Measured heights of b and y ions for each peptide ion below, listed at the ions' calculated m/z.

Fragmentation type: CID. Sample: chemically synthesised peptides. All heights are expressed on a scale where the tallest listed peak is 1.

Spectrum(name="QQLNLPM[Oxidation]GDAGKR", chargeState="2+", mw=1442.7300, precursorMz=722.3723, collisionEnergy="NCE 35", mass_to_charge=[847.409,658.343,431.272,594.314,635.316,694.388,960.493,1074.536,1187.620,597.336,603.321], I=[1.00,0.77,0.38,0.15,0.15,0.15,0.15,0.15,0.15,0.08,0.08], assignment=["y8","y12²⁺","y4","y11²⁺","b12²⁺","b6","y9","y10","y11","b5","y6"])

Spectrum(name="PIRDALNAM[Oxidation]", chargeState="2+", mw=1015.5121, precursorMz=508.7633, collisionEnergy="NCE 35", mass_to_charge=[237.090,166.053,426.240,351.133,390.722,482.272,464.217,367.245,333.700,211.144,403.695], I=[1.00,0.90,0.59,0.54,0.33,0.33,0.28,0.26,0.18,0.08,0.08], assignment=["y2","y1","b8²⁺","y3","b7²⁺","b4","y4","b3","b6²⁺","b2","y7²⁺"])

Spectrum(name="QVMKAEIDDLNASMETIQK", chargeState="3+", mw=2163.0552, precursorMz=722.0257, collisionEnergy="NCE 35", mass_to_charge=[836.418,664.829,838.387,1009.482,629.311,749.386,618.346,489.303,907.455,1021.498,708.345,968.971,625.308,945.453,888.911,572.289,839.404,687.349,682.822,903.451,739.364,773.866,515.747,558.307,800.433,511.253,388.255,915.460,1018.506,1030.487,1143.571,275.171,400.720,344.178,454.231,458.234,803.885,228.134,487.270,418.713,245.155,279.657,359.175,375.197,1134.582,1249.609,244.138,1257.614,1364.636], I=[1.00,0.88,0.65,0.58,0.45,0.45,0.43,0.42,0.42,0.38,0.35,0.31,0.28,0.28,0.27,0.24,0.23,0.22,0.15,0.15,0.14,0.14,0.12,0.12,0.12,0.11,0.09,0.09,0.09,0.09,0.09,0.08,0.08,0.07,0.07,0.07,0.07,0.05,0.05,0.04,0.03,0.03,0.03,0.03,0.03,0.03,0.01,0.01,0.01], assignment=["y7","b12²⁺","b15²⁺","b18²⁺","b11²⁺","y6","y5","y4","y8","y9","b13²⁺","y17²⁺","y11²⁺","b17²⁺","b16²⁺","b10²⁺","y15²⁺","b6","y12²⁺","y16²⁺","y13²⁺","b14²⁺","b9²⁺","b5","b7","y9²⁺","y3","b8","y18²⁺","b9","b10","y2","b7²⁺","b6²⁺","y8²⁺","b8²⁺","y14²⁺","b2","b4","y7²⁺","y4²⁺","b5²⁺","b3","y6²⁺","y10","y11","b4²⁺","b11","y12"])

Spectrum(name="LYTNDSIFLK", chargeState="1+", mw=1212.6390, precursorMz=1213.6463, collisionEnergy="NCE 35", mass_to_charge=[607.272,937.499,407.265,954.457,520.349,1067.541,836.451,722.408,807.388,694.304,1100.562,378.202,492.245], I=[1.00,0.78,0.32,0.25,0.22,0.22,0.19,0.18,0.14,0.09,0.08,0.03,0.02], assignment=["b5","y8","y3","b8","y4","b9","y7","y6","b7","b6","y9","b3","b4"])

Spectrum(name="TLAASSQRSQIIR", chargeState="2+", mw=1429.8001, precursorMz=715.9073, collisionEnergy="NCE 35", mass_to_charge=[1256.696,616.378,1143.612,1030.528,529.346,815.437,286.176,608.841,573.323,401.287,215.139,288.203,515.767,665.383,902.469,572.309,357.213,494.288,451.738,537.804,450.772,386.743,659.336,900.537,408.222,772.479,1074.601,444.245,531.277,628.852,987.569,1145.639,1216.676], I=[1.00,0.63,0.40,0.29,0.27,0.26,0.23,0.19,0.15,0.14,0.13,0.13,0.11,0.11,0.11,0.10,0.09,0.09,0.08,0.08,0.07,0.05,0.05,0.05,0.04,0.04,0.04,0.03,0.03,0.03,0.03,0.03,0.03], assignment=["b12","y5","b11","b10","y4","b8","b3","y11²⁺","y10²⁺","y3","b2","y2","b10²⁺","y12²⁺","b9","b11²⁺","b4","y8²⁺","b9²⁺","y9²⁺","y7²⁺","y6²⁺","b7","y7","b8²⁺","y6","y9","b5","b6","b12²⁺","y8","y10","y11"])

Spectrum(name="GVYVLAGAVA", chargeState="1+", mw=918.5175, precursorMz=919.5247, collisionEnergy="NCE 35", mass_to_charge=[830.477,731.409,603.350,660.372,532.313], I=[1.00,0.47,0.04,0.03,0.01], assignment=["b9","b8","b6","b7","b5"])

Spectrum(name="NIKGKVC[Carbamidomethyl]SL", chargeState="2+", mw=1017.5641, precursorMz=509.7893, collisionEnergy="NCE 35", mass_to_charge=[791.444,663.349,396.226,228.134,452.768,444.242,379.165,400.726,640.414,478.233,219.134,413.251,541.346,606.328,800.445,356.229], I=[1.00,0.88,0.52,0.17,0.17,0.15,0.12,0.08,0.08,0.06,0.04,0.04,0.04,0.04,0.04,0.02], assignment=["y7","y6","y7²⁺","b2","y8²⁺","b8²⁺","y3","b7²⁺","b6","y4","y2","b4","b5","y5","b7","b3"])

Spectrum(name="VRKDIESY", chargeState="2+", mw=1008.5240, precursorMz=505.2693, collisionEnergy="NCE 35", mass_to_charge=[741.425,269.113,414.732,182.081,612.383,499.299,828.457,371.216,256.177,384.272,754.362,455.735,306.695,398.156,511.240,626.267,250.153], I=[1.00,0.58,0.58,0.35,0.29,0.21,0.16,0.14,0.07,0.06,0.06,0.05,0.04,0.02,0.02,0.02,0.01], assignment=["b6","y2","b7²⁺","y1","b5","b4","b7","b6²⁺","b2","b3","y6","y7²⁺","b5²⁺","y3","y4","y5","b4²⁺"])

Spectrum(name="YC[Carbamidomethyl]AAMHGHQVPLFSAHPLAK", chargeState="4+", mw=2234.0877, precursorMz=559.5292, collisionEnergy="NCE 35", mass_to_charge=[540.814,638.005,691.349,614.326,578.245,683.313,723.415,324.101,428.287,697.001,870.483,590.348,528.711,546.967,636.383,904.411,1080.620,501.281,603.277,464.681,791.296,367.641,435.745,466.175,395.138,436.587,565.346,626.771,734.275,756.847,920.986,214.647,218.150,283.176,331.234,362.211,418.183,482.273,504.901,597.216,673.322,751.417,360.878,385.832,455.878], I=[1.00,0.85,0.27,0.20,0.16,0.13,0.13,0.12,0.12,0.10,0.10,0.09,0.08,0.08,0.07,0.07,0.07,0.06,0.06,0.05,0.05,0.04,0.04,0.04,0.03,0.03,0.03,0.03,0.03,0.03,0.03,0.02,0.02,0.02,0.02,0.02,0.02,0.02,0.02,0.02,0.02,0.02,0.01,0.01,0.01], assignment=["y10²⁺","y18³⁺","y19³⁺","y17³⁺","b10²⁺","b12²⁺","y7","b2","y4","b19³⁺","y8","y11²⁺","b9²⁺","y15³⁺","y6","b16²⁺","y10","y14³⁺","b16³⁺","b8²⁺","b7","b6²⁺","y8²⁺","b4","b3","y12³⁺","y5","b11²⁺","b6","b13²⁺","y17²⁺","y4²⁺","y2","y5²⁺","y3","y7²⁺","b11³⁺","y13³⁺","b13³⁺","b5","b18³⁺","y14²⁺","y10³⁺","b10³⁺","b12³⁺"])

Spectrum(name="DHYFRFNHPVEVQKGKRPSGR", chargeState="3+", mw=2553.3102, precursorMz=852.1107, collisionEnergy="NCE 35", mass_to_charge=[719.326,787.947,416.156,556.836,918.503,1070.088,1117.496,1190.607,721.834,757.443,835.397,1118.580], I=[1.00,1.00,0.67,0.67,0.67,0.67,0.67,0.67,0.33,0.33,0.33,0.33], assignment=["b5","y14²⁺","b3","y10²⁺","y16²⁺","y18²⁺","b8","b20²⁺","b11²⁺","y7","b13²⁺","b18²⁺"])

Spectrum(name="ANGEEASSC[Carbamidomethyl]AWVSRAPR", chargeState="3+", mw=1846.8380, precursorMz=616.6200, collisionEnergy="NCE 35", mass_to_charge=[738.854,831.886,803.376,674.333,638.814,595.298,871.490,551.782,501.194,572.231,343.209,436.248,243.109,372.151,471.767,586.342,888.908,186.087,293.675,788.844,659.263,753.326,837.370], I=[1.00,0.91,0.65,0.47,0.37,0.34,0.30,0.11,0.06,0.05,0.04,0.04,0.03,0.03,0.03,0.03,0.03,0.02,0.02,0.02,0.01,0.01,0.01], assignment=["y13²⁺","y15²⁺","y14²⁺","y12²⁺","y11²⁺","y10²⁺","y7","y9²⁺","b5","b6","y3","y7²⁺","b3","b4","y8²⁺","y5","y16²⁺","b2","y5²⁺","b15²⁺","b7","b14²⁺","b16²⁺"])

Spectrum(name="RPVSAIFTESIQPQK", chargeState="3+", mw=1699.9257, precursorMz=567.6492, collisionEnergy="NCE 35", mass_to_charge=[665.362,372.224,777.917,500.283,501.274,700.399,601.332,436.753,544.790,539.282,613.367,624.383,771.451,465.748,829.441,511.299,386.229,772.920,930.489,312.695,415.224,440.262,713.888,872.499,1088.573], I=[1.00,0.49,0.47,0.26,0.25,0.20,0.19,0.14,0.12,0.10,0.10,0.09,0.07,0.06,0.06,0.05,0.04,0.04,0.04,0.02,0.02,0.02,0.02,0.02,0.02], assignment=["b12²⁺","y3","b14²⁺","y4","b9²⁺","y6","b11²⁺","b8²⁺","b10²⁺","y9²⁺","y5","b6","b7","y8²⁺","y7","b5","b7²⁺","y14²⁺","y8","b6²⁺","y7²⁺","b4","b13²⁺","b8","b10"])

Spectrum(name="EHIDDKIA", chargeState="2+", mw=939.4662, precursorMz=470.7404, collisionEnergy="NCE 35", mass_to_charge=[426.217,674.372,406.219,561.288,267.109,738.342,380.193,446.261,203.139,495.220,331.234], I=[1.00,0.54,0.38,0.38,0.31,0.31,0.23,0.23,0.15,0.15,0.08], assignment=["b7²⁺","y6","y7²⁺","y5","b2","b6","b3","y4","y2","b4","y3"])